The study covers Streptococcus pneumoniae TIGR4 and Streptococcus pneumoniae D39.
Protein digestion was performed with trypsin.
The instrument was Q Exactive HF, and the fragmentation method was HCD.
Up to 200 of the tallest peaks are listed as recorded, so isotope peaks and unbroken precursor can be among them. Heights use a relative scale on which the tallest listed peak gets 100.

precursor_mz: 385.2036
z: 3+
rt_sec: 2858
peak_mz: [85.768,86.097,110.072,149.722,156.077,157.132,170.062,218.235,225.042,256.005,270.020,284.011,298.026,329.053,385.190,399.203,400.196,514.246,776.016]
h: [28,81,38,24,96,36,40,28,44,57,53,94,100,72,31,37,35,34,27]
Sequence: VAIAGDLDHSR (prob. 0.90)
Formula: C48H80N16O17 | Calculated monoisotopic mass: 1152.5887 Da | Organism: Streptococcus pneumoniae
Assigned peaks: 86.097 is L/I immonium, 110.072 is H immonium, 399.203 is y3+, 400.196 is y7++, 514.246 is y4+